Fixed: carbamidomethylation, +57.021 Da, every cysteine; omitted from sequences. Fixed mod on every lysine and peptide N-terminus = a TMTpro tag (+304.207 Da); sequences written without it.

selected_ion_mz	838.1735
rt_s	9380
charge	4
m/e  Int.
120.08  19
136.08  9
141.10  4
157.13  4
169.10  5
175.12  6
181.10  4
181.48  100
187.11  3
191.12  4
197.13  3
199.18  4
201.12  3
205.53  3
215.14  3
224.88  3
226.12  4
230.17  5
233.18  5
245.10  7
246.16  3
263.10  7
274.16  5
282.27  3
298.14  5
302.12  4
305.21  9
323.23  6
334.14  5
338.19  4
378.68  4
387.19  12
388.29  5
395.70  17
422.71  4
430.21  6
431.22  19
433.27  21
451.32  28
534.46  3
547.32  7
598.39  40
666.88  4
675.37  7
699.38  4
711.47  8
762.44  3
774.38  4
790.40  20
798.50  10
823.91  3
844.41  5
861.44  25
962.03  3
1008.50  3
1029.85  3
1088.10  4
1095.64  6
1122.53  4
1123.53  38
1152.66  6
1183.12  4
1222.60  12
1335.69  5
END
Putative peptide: QNQDAFDVIITDSSDPM(+15.99)GPAESLFK
ID confidence: 99%
Share of listed intensity explained: 53%
Observed mass: 3348.665 Da
Marked peaks: Imm-F (120.08) | PA-CO internal (141.10) | PA internal (169.10) | IT-H2O internal (197.13) | SL internal (201.12) | IT internal (215.14) | GPA internal (226.12) | PM(+15.99) internal (245.10) | FD internal (263.10) | PAE internal (298.14) | PM(+15.99)G internal (302.12) | intact tag (305.21) | DAF internal (334.14) | b1 (433.27) | y1 (451.32) | b2 (547.32) | y2 (598.39) | b3 (675.37) | y3 (711.47) | b4 (790.40) | y4 (798.50) | b5-NH3 (844.41) | b5 (861.44) | b6 (1008.50) | y7 (1095.64) | b7 (1123.53) | y8 (1152.66) | b8 (1222.60) | b9 (1335.69)

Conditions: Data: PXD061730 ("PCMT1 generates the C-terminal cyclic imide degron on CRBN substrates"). Species in the dataset: Homo sapiens and Mus musculus. Sample details: run type: fraction series; material: hippocampus; tmt channels: wild type and Crbn knockout mice (4 each); fraction: 4. Proteins were cut into peptides with trypsin. Spectra from Orbitrap Eclipse, fragmentation method HCD.